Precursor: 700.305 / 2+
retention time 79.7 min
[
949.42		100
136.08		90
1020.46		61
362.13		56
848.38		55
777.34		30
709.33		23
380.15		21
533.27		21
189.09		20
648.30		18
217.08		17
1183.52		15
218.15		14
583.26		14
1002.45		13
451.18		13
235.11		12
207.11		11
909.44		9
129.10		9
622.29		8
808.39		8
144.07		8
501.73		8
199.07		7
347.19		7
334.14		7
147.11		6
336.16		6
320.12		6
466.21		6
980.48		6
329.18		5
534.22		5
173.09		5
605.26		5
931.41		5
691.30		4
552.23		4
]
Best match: DTYATAEDWEAK
Probability: 0.99
Elemental formula: C61H86N14O24
Calculated monoisotopic mass: 1398.5939 Da
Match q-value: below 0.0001
Taxon: [Clostridium] asparagiforme
Measured neutral mass: 1398.595 Da
Order taken from the database: D1-T2
Assignments: 129.10 -> y1-H2O, 136.08 -> immonium Y, 147.11 -> y1, 173.09 -> int. AT, 189.09 -> a2, 199.07 -> b2-H2O, 207.11 -> int. YA-CO, 217.08 -> b2, 218.15 -> y2, 235.11 -> int. YA, 329.18 -> y3-H2O, 336.16 -> int. TYA, 347.19 -> y3, 362.13 -> b3-H2O, 380.15 -> b3, 451.18 -> b4, 466.21 -> y8-H2O(2+), 501.73 -> y9-H2O(2+), 533.27 -> y4, 534.22 -> b5-H2O, 552.23 -> b5, 583.26 -> y10-H2O(2+), 605.26 -> b6-H2O, 648.30 -> y5, 691.30 -> p-H2O(2+), 777.34 -> y6, 848.38 -> y7, 931.41 -> y8-H2O, 949.42 -> y8, 1002.45 -> y9-H2O, 1020.46 -> y9, 1183.52 -> y10
Probable second peptide in the scan: IYKGDIATQEATVSGNFER/3 at m/z 700.35, with 622.29 -> y5, 709.33 -> y6, 808.39 -> y7, 909.44 -> y8, 980.48 -> y9

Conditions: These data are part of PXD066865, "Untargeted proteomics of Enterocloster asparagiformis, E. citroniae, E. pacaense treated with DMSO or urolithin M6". Experimental condition: material: cell lysate; treatment: vehicle (DMSO); time: 4 h. The protease used was trypsin. Source instrument: Orbitrap Fusion.